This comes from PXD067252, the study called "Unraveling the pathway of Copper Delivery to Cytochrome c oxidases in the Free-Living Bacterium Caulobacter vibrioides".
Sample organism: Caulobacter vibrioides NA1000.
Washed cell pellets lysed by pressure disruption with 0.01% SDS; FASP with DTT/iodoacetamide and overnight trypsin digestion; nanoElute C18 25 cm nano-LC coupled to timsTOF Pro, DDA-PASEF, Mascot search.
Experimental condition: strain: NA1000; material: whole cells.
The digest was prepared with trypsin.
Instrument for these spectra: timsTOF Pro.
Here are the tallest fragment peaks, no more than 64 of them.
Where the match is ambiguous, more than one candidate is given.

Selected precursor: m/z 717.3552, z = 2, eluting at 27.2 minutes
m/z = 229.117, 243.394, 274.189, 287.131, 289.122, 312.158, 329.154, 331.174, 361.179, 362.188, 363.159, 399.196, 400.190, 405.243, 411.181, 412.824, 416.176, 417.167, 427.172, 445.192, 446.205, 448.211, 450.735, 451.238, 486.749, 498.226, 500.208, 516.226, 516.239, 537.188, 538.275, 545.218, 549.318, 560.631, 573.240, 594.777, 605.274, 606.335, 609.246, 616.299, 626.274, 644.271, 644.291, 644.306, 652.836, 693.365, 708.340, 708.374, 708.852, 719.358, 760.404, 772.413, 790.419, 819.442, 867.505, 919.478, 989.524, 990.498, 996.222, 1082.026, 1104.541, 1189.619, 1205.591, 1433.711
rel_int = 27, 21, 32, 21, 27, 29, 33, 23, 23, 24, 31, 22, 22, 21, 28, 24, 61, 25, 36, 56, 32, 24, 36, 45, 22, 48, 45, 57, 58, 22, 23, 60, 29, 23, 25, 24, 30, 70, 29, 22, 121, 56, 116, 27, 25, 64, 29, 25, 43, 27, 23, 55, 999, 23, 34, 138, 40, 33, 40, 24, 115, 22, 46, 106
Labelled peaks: y2 +VR = 274.189 | y4 +FQ = 549.318 | y5 +G = 606.335 | y6 +S = 693.365 | y7 +P = 790.419 | y9 +AQ = 989.524 | y10 +D = 1104.541 | y11 +T = 1205.591 | y12++ +V = 652.836 | b2 +EV = 229.117 | b4 +TD = 445.192 | b5 +A = 516.226 | b6 +Q = 644.291 | y7-H2O = 772.413 | y8-H2O++ = 450.735 | y9-NH3++ = 486.749 | y11-NH3++ = 594.777 | b3-H2O = 312.158 | b5-H2O = 498.226 | b6-H2O = 626.274 | precursor-H2O++ = 708.340 | int TDAQ = 416.176
Peptide: EVTDAQPSGFQVR
Match confidence: high
Theoretical neutral mass: 1432.6947 Da; Error: +0.8 ppm; Share of listed intensity explained: 59%; Bond coverage: 10 of 12; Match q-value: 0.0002; Source protein: Polyketide cyclase/dehydrase-family protein (CCNA_03814, A0A0H3CE58); Position in protein: 21-33; Taxon: Caulobacter vibrioides; Observed mass: 1432.696 Da; Specificity: one end was not made by the enzyme